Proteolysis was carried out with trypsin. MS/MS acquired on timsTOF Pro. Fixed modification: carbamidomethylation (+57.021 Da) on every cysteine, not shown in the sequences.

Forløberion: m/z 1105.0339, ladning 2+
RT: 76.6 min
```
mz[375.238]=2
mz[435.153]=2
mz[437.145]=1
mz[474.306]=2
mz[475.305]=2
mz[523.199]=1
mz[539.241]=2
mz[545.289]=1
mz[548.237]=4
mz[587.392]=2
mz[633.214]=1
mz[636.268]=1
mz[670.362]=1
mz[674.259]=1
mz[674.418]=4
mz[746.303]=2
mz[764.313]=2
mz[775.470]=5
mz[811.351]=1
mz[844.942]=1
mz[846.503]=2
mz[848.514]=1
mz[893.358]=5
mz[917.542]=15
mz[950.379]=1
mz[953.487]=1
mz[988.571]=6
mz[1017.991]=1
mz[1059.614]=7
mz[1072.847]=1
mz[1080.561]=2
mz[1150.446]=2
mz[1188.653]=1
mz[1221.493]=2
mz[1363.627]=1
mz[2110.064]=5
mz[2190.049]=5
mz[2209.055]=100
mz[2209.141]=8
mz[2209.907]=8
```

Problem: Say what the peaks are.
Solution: 375.238: y3; 435.153: b4; 474.306: y4; 548.237: b5; 587.392: y5; 674.418: y6; 746.303: b7-H2O; 764.313: b7; 775.470: y7; 846.503: y8; 893.358: b8; 917.542: y9; 950.379: b9; 988.571: y10; 1017.991: y20++; 1059.614: y11; 1150.446: b11; 1188.653: y12; 1221.493: b12; 2209.055: precursor

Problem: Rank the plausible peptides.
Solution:
1. SSMEISEEGAEAAAATSLVISR	99%

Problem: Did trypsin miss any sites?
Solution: No missed cleavages.

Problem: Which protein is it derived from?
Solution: Alpha-2-antiplasmin isoform X1 (LOC106612935, A0A1S3T0F6, Salmo salar), residues 434 to 455 (shared; other genes: 1).